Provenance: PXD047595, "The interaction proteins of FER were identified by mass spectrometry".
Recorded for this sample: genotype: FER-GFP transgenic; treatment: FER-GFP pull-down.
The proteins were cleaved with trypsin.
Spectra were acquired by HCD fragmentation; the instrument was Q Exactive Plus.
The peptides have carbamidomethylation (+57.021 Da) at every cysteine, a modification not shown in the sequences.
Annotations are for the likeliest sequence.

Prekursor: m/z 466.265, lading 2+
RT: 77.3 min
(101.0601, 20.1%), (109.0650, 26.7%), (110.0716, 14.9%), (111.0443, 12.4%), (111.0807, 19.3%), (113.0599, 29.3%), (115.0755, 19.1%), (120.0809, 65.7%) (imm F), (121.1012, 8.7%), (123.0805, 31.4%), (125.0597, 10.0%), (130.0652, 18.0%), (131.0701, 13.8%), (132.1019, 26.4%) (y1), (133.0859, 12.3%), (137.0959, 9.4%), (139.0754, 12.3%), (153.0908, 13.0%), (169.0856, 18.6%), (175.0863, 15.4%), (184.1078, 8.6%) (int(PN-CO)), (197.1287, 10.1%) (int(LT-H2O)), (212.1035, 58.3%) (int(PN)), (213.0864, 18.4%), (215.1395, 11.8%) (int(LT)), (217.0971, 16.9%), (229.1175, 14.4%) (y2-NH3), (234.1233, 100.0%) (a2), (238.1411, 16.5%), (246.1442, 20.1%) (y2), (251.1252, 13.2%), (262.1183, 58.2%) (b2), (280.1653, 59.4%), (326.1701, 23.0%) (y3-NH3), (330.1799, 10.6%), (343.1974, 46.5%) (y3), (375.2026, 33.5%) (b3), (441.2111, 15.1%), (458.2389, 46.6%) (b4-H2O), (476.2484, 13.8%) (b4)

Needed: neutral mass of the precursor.
930.515 Da, which is the difference m/z − 1.00728 multiplied by 2.

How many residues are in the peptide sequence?
It contains 8 residues.

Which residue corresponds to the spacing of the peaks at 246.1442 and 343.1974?
The gap equals 97.0532 and corresponds to proline (P), which has a residue mass of 97.0528.

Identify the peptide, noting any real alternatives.
1) NFLTLPNI: 99%

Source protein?
Ribulose bisphosphate carboxylase/oxygenase activase, chloroplastic (RCA, P10896), residues 148 to 155 (not unique: other genes encoding it, 2).

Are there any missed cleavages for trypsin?
Missed cleavages: none.

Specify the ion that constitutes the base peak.
The ion observed at m/z 234.1233 is a2. It represents the first 2 residues (NF), charge 1+, minus CO.

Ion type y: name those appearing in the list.
y1, y2 and y3.